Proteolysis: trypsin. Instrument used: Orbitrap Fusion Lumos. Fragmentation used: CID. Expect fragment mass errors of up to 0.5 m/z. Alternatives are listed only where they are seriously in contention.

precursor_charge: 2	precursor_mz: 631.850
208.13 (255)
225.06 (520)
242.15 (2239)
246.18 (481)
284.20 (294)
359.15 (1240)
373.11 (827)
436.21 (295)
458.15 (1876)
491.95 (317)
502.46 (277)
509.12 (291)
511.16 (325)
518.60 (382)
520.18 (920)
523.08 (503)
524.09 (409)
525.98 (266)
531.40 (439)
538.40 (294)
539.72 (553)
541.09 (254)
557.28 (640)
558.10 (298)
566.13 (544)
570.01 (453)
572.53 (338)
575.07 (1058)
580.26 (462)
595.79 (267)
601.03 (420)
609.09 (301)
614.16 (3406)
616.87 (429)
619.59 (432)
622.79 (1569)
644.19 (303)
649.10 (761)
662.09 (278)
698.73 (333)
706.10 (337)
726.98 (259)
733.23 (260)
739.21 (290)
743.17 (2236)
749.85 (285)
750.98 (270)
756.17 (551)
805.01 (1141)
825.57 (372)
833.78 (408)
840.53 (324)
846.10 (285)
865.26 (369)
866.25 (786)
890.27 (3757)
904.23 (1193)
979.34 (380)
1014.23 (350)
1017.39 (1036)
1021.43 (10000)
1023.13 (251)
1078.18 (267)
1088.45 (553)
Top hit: IQMFEGVVIAR
Match probability: 99%
Alternatives: n/a
Formula: C57H95N15O15S
Calculated mass: 1261.6853 Da
Explained intensity: 70%
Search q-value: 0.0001
Ion assignments:
y2	246.18
y3	359.15
y4	458.15
y5	557.28
y6	614.16
y7	743.17
y8	890.27
y9	1021.43
y10^2	575.07
b2	242.15
b3	373.11
b4	520.18
b5	649.10
b6	706.10
b7	805.01
b8	904.23
b9	1017.39
b10	1088.45
b2-NH3	225.06
prec-H2O^2	622.79
y5 isotope	558.10